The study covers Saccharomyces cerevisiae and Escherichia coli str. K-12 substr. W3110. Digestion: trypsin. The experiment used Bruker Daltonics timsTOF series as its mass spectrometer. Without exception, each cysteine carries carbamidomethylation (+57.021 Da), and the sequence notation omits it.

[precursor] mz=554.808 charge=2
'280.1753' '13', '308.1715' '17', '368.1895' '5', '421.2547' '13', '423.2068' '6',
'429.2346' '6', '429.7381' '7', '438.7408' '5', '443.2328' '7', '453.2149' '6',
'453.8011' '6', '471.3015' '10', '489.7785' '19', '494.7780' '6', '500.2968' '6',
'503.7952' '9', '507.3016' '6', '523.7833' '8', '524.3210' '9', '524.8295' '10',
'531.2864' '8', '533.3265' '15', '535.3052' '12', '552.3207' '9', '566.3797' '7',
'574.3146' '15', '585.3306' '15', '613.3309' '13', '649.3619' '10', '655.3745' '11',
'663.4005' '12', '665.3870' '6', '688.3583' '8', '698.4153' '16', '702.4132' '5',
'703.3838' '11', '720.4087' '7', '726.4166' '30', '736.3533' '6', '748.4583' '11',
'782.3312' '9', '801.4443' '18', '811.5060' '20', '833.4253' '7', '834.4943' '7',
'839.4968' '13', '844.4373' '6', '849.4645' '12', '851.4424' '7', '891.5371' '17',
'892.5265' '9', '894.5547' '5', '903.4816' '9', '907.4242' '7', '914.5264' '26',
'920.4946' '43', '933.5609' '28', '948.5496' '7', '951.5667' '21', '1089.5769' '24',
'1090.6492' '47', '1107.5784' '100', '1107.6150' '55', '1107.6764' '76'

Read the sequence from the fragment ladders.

The neutral mass is 1107.601 Da for the 2+ precursor at m/z 554.808.

From the C-terminus, the y series, with water plus one proton (19.018) as its origin:
y(n) 574.3146: +555.2968 = a gap of unknown composition
y(n) 688.3583: +114.0437 = N
y(n) 801.4443: +113.0860 = L/I
y(n) 914.5264: +113.0821 = L/I
Difference between MH+ and the last y ion: 194.08 = a gap that fits G + H (order open)

b series read N-terminus first; origin at a proton (1.007):
b(n) 308.1715: +307.1642 = a gap of unknown composition
b(n) 421.2547: +113.0832 = L/I
b(n) 535.3052: +114.0505 = N
b(n) 663.4005: +128.0953 = K
b(n) 720.4087: +57.0082 = G
b(n) 849.4645: +129.0558 = E
b(n) 920.4946: +71.0301 = A
From the last b ion to the whole peptide (MH+ - H2O): 170.10 = a gap that fits A + V, or G + L/I (order open)

These steps get as far as [194.08 Da]LLNKGEA[170.10 Da], leaving the gaps open. Any L could be I.

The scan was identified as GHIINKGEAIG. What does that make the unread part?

194.08 Da is GH, whose residues add up to 194.080.
170.10 Da is IG, whose residues add up to 170.106.
Total: 1107.604 Da calculated, 1107.601 Da from the precursor.

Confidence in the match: confident, 99%
Fragment assignments: [(574.3146, "y6"), (688.3583, "y7"), (801.4443, "y8"), (914.5264, "y9"), (308.1715, "b3"), (421.2547, "b4"), (535.3052, "b5"), (663.4005, "b6"), (720.4087, "b7"), (849.4645, "b8"), (920.4946, "b9"), (702.4132, "b7-H2O"), (703.3838, "b7-NH3"), (903.4816, "b9-NH3"), (280.1753, "a3"), (507.3016, "a5")]